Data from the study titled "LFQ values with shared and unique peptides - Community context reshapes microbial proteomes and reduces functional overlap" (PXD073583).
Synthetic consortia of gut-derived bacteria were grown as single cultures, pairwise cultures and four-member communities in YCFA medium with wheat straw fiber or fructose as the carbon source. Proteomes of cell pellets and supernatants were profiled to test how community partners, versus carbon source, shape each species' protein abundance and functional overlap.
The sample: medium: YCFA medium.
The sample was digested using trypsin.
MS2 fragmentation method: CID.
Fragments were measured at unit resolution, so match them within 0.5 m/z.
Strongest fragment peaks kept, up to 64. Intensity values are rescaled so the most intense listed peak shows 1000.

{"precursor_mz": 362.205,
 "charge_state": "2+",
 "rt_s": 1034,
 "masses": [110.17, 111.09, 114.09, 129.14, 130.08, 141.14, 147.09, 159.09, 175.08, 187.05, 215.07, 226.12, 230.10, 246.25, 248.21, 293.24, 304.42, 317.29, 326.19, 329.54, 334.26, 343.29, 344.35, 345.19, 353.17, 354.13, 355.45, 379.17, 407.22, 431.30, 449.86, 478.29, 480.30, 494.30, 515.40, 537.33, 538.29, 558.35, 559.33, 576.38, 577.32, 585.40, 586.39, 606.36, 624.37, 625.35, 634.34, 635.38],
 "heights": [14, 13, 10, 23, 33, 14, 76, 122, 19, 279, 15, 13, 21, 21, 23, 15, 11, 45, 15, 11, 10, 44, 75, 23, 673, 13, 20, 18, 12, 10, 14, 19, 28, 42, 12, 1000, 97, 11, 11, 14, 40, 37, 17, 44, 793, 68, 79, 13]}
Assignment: VSGYAVK
How sure: firm
Intensity explained: 83%
Neutral mass: 722.395 Da
Interpreted peaks:
| m/z | ion |
|---|---|
| 129.14 | y1-H2O |
| 130.08 | y1-NH3 |
| 147.09 | y1 |
| 159.09 | a2 |
| 187.05 | b2 |
| 246.25 | y2 |
| 317.29 | y3 |
| 353.17 | parent-H2O(2+) |
| 480.30 | y4 |
| 537.33 | y5 |
| 538.29 | y5 M+1 |
| 577.32 | b6 |
| 606.36 | y6-H2O |
| 624.37 | y6 |
| 625.35 | y6 M+1 |